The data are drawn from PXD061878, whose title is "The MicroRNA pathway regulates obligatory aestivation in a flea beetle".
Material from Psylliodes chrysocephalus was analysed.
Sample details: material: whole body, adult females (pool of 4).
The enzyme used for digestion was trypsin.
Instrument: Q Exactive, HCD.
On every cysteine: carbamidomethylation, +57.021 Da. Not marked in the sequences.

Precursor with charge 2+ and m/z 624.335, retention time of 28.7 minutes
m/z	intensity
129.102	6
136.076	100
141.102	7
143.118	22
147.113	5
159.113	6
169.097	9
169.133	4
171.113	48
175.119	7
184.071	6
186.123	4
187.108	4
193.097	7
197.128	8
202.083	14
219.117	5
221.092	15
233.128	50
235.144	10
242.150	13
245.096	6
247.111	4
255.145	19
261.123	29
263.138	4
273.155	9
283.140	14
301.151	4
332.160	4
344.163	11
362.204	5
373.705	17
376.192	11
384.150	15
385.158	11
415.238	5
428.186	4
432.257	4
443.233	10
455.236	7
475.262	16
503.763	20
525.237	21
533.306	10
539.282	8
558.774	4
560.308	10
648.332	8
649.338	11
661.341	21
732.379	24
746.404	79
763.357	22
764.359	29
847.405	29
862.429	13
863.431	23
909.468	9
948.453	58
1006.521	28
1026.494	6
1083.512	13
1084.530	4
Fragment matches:
y1 +K	147.113
y3 +SQ	362.204
y7	746.404
y7(2+)	373.705
y8 +Y	909.468
y8(2+)	455.236
y9 +P	1006.521
y9(2+)	503.763
y10(2+) +A	539.282
b2 +GL	171.113
b3 +A	242.150
y1-18	129.102
b11-17	1084.530
a2	143.118
internal APY	332.160
imm Y	136.076
Likeliest peptide: GLAPYPSSISQK (0.99)
Molecular formula: C56H90N14O18
Matched intensity: 37%
Cleavages seen: 6 of 11
Source protein: Dolichyl-diphosphooligosaccharide--protein glycosyltransferase subunit 1 (PSYICH_LOCUS916, A0A9P0G5B7)
Protein positions: 124-135
Protein's organism: Psylliodes chrysocephalus
Probable second peptide in the scan: GGSVTDAWVNSR, charge 2, m/z 624.80; its peaks: y1 175.119, b3 202.083, b4 301.151, y3 376.192, y4 475.262, y5 661.341, y6 732.379, y7 847.405, y8 948.453